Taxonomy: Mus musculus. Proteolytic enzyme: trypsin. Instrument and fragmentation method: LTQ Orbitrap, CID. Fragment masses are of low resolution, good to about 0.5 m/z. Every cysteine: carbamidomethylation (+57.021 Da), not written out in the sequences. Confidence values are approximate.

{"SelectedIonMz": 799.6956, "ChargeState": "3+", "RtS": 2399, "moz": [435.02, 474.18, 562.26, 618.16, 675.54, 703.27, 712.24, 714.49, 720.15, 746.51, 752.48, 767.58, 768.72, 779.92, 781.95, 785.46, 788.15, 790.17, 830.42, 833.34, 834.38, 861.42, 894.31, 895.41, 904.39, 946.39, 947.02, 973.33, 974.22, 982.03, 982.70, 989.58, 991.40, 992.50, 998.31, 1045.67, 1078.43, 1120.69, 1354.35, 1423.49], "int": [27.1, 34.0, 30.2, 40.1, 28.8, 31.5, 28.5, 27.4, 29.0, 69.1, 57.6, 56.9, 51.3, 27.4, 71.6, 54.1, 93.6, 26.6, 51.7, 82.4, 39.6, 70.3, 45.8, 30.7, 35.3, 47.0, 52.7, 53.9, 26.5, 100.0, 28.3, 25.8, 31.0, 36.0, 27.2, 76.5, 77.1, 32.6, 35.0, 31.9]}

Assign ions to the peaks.
618.16 y5 | 746.51 y6 | 861.42 y7 | 752.48 y13^2 | 830.42 y14^2 | 946.39 y16^2 | 982.03 y17^2 | 1120.69 y19^2 | 435.02 b3 | 894.31 b7 | 991.40 b8 | 1423.49 b12 | 712.24 b12^2 | 998.31 b17^2 | 720.15 b6-18 | 989.58 b17-18^2 | 895.41 b7 M+1

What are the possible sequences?
#1 [+43.0058]-NNYATMRPDSTEIDQDTINR, 85%
#2 another sequence or form, 15%

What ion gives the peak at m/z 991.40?
The signal at m/z 991.40 is annotated b8: the first 8 residues (NNYATMRP), charge 1+.

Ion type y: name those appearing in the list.
y5, y6, y7, y13, y14, y16, y17 and y19.